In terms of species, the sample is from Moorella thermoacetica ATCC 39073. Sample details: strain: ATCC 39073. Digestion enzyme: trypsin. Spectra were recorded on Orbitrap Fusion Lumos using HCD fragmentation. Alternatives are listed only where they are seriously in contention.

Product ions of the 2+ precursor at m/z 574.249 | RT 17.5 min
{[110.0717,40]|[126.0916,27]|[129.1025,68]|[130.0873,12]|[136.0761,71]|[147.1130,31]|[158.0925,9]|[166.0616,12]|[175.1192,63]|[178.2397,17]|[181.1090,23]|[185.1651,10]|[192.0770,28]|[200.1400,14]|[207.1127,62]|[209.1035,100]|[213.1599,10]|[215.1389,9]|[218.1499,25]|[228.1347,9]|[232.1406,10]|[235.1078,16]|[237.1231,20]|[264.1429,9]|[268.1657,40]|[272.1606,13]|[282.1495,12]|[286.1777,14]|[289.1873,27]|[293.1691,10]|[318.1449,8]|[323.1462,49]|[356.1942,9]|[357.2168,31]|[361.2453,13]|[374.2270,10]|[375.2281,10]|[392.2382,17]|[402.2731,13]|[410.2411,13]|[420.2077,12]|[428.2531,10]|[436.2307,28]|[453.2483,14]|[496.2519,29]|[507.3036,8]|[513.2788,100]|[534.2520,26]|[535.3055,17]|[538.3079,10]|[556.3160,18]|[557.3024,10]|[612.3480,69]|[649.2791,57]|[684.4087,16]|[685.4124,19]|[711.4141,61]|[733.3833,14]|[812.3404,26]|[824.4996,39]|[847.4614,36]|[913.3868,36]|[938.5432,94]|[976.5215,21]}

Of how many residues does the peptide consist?
A total of 10 residues.

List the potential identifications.
AYTYDNGSEK
Match probability: 0.99

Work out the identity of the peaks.
147.1130 (y1 +K), 420.2077 (y4 +GSE), 534.2520 (y5 +N), 649.2791 (y6 +D), 812.3404 (y7 +Y), 913.3868 (y8 +T), 235.1078 (b2 +AY), 129.1025 (y1-H2O), 130.0873 (y1-NH3), 318.1449 (b3-H2O), 207.1127 (a2), 136.0761 (Y immonium)
Likely interfering peptide: AHNLVVPPSGR/2 at m/z 573.82, with 175.1192 (y1), 209.1035 (b2), 232.1406 (y2), 323.1462 (b3), 436.2307 (b4), 513.2788 (y5), 612.3480 (y6), 711.4141 (y7), 824.4996 (y8), 938.5432 (y9)